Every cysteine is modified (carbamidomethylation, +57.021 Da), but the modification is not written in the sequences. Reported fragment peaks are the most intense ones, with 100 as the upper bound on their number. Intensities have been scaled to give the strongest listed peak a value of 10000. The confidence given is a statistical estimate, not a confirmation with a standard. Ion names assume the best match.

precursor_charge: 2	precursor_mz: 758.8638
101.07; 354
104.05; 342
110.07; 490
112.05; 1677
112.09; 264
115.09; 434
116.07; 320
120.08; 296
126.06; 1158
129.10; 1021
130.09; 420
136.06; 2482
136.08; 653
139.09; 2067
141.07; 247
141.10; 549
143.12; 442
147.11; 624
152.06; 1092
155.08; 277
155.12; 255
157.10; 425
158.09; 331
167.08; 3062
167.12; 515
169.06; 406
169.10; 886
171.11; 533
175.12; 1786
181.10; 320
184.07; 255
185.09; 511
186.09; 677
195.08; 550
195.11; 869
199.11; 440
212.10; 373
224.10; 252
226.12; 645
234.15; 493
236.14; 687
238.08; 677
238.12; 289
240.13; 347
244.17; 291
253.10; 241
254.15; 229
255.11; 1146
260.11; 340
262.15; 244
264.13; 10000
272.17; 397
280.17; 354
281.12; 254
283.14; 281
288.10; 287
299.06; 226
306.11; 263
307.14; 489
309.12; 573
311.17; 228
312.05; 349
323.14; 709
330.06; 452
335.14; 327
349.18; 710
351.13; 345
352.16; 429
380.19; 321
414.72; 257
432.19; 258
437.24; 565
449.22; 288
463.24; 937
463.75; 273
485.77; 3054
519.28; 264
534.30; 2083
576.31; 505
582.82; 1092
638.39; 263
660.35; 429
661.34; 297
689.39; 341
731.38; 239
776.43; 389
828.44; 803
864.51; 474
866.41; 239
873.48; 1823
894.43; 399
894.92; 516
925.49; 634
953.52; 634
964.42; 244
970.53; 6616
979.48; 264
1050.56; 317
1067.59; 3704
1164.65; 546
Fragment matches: 175.12 (y1 +R); 262.15 (y2 +S); 349.18 (y3 +S); 576.31 (y5 +IN); 689.39 (y6 +L); 776.43 (y7 +S); 873.48 (y8 +P); 437.24 (y8^2+); 970.53 (y9 +P); 485.77 (y9^2+); 1067.59 (y10 +P); 534.30 (y10^2+); 1164.65 (y11 +P); 582.82 (y11^2+); 186.09 (b2 +AN); 1050.56 (y10-NH3); 169.06 (b2-NH3); 255.11 (b3-H3PO4); 352.16 (b4-H3PO4); 449.22 (b5-H3PO4); 158.09 (a2); 112.09 (immonium R-NH3)
Likeliest peptide: ANS[Phospho]PPPPSLINSSR, 99%
Modified residues: phosphorylation on S3 | Molecular formula: C61H102N19O24P | Monoisotopic mass: 1515.7083 Da | Error: +3.1 ppm | Bonds covered: 11 of 13 | Protein match: Trehalose phosphate synthase (NCU00793, Q7SFT8) | Species: Neurospora crassa | Measured neutral mass: 1515.713 Da

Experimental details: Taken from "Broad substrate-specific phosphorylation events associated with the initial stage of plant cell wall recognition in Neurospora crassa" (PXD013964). The biological source of the sample is Neurospora crassa. Proteins were subjected to digestion with trypsin. Instrument used: Q Exactive.